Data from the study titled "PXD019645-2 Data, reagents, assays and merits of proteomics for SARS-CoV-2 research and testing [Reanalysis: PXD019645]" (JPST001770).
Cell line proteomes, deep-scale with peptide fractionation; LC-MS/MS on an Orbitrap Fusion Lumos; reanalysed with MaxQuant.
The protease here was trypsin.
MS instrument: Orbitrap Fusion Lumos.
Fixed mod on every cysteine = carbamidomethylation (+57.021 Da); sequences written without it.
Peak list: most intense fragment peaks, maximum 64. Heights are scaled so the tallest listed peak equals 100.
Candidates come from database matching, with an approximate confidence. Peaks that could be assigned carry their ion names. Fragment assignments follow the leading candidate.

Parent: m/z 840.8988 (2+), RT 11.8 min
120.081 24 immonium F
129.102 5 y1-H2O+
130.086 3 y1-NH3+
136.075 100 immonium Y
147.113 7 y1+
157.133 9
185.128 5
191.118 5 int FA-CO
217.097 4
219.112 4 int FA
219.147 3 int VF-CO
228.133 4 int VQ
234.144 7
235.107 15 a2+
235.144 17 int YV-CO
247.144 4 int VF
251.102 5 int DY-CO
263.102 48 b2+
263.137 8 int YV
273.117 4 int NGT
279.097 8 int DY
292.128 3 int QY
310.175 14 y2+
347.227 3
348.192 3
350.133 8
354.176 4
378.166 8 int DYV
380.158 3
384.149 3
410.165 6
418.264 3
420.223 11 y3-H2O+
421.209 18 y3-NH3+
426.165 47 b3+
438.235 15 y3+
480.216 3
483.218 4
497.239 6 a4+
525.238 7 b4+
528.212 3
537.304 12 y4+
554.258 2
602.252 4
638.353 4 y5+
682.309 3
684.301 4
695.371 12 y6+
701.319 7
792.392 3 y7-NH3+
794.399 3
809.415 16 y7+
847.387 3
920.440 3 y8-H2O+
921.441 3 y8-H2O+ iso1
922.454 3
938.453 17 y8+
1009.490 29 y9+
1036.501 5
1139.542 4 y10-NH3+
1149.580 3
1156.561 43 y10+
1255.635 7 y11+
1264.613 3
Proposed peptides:
1. FDYVFAENGTVQYK (confidence 0.99)
Formula: C79H109N17O24 | Theoretical neutral mass: 1679.7831 Da | Precursor error: -0.1 ppm | Share of listed intensity explained: 83% | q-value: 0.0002 | Stretches of unproven order: F1-D2